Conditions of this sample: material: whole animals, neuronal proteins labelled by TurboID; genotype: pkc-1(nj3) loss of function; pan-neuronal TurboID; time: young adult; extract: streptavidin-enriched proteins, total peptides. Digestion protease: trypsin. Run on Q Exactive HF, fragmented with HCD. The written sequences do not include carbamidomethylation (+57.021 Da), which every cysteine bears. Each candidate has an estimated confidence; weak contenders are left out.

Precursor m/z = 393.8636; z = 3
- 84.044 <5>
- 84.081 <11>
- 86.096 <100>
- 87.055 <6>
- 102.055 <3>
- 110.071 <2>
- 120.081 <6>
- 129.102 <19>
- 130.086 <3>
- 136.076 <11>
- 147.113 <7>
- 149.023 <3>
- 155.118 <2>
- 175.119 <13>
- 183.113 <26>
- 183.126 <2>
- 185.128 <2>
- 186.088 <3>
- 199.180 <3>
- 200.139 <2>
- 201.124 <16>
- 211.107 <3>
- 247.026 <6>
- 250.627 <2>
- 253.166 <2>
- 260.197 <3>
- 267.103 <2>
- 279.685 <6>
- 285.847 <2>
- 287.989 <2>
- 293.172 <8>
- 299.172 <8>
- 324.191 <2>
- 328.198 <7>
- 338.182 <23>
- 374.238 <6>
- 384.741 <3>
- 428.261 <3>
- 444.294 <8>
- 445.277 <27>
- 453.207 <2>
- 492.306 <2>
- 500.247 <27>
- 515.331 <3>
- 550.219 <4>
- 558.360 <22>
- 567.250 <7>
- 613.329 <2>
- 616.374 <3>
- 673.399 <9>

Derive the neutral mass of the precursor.
1178.569 Da, from (m/z − 1.00728) × 3.

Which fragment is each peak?
175.119 [y1]; 338.182 [y2]; 453.207 [y3]; 567.250 [y4]; 500.247 [b4]; 250.627 [b4(2+)]; 613.329 [b5]; 550.219 [y4-17]; 253.166 [b2-17]; 86.096 [immonium L/I]; 87.055 [immonium N]; 136.076 [immonium Y]

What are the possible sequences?
LRDDLNDYR [very strong]

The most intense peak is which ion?
The annotation at m/z 86.096 is immonium L/I, which stands for the immonium ion of leucine or isoleucine.

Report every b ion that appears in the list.
b4 and b5.